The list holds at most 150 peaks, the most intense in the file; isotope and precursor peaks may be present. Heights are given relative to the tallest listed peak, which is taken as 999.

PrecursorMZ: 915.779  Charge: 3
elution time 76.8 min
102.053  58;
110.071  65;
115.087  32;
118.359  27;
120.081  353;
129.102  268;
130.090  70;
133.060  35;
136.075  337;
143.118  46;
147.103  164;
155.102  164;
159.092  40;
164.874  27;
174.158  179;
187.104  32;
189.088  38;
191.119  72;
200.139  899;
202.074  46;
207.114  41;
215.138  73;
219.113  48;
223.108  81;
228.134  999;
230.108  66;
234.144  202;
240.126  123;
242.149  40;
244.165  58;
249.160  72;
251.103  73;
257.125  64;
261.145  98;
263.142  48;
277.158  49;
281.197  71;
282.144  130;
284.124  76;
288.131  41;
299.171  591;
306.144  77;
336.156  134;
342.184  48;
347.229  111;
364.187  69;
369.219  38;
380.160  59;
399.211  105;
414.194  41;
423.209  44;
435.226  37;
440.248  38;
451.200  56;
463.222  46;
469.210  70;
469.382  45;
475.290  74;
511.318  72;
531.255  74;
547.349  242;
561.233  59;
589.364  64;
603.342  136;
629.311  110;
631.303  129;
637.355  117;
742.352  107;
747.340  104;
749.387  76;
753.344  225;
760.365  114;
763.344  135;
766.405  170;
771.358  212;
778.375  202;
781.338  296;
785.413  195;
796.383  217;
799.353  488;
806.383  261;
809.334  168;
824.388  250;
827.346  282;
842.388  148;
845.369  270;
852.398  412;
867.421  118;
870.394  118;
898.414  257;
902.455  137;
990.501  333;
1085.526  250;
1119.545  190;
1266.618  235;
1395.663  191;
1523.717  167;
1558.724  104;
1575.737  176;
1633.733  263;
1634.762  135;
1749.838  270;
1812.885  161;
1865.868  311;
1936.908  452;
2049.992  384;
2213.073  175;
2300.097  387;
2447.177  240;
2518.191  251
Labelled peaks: 234.14: y2 | 347.23: y3 | 475.29: y4 | 603.34: y6 | 766.41: y7 | 990.50: y9 | 1119.55: y10 | 1266.62: y11 | 1395.66: y12 | 1523.72: y13 | 1865.87: y16 | 1936.91: y17 | 2049.99: y18 | 2213.07: y19 | 2300.10: y20 | 2447.18: y21 | 2518.19: y22 | 228.13: b2 | 299.17: b3 | 129.10: y1-18 | 749.39: y7-17 | 753.34: y13-18^2+ | 1634.76: y14-17 | 867.42: y15-17^2+ | 282.14: b3-17 | 200.14: a2 | 191.12: int AF-28 | 219.11: int AF | 223.11: int SY-28 | 242.15: int QL | 251.10: int SY | 257.13: int QQ | 306.14: int AFS | 364.19: int SYL | 435.23: int SYLA | 463.22: int YLAD | 469.21: int AFSY | 110.07: imm. H | 120.08: imm. F | 136.08: imm. Y
First choice: NLAFSYLADVQQEFEHSYGAQLSK (99%)
Modified residues: none
Formula: C124H181N31O40
Calculated monoisotopic mass: 2744.3082 Da
Matched intensity: 50%
Backbone bonds with an ion: 17 of 23
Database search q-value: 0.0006
Precursor neutral mass: 2744.315 Da

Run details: The digestion used trypsin.